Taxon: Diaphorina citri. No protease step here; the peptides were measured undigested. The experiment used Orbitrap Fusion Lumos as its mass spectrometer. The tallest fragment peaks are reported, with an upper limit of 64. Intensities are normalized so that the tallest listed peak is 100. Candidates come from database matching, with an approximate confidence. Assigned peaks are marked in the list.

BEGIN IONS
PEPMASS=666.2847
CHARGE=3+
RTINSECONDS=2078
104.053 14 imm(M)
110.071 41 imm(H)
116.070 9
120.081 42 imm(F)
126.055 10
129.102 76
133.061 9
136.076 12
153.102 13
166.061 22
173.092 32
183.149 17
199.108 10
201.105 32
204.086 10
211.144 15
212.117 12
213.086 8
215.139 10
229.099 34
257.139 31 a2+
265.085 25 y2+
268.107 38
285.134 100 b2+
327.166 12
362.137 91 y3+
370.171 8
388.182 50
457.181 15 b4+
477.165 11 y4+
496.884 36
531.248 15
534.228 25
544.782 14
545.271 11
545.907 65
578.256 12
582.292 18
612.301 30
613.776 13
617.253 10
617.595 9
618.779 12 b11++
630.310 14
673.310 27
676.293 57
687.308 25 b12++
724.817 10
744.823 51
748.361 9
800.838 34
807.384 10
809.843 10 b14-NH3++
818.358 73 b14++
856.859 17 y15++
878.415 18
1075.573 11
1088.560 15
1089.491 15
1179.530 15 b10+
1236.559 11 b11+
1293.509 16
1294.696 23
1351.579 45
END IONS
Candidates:
1. FHGDTFNRGFGHFDPMD (99%)
Modifications: none | Molecular formula: C90H117N25O26S | Theoretical neutral mass: 1995.8322 Da | Precursor mass error: +0.0 ppm | Bonds covered: 8 of 16 | Protein match: Uncharacterized protein LOC103514327 (LOC103514327, A0A1S3DB91) | Neutral mass: 1995.832 Da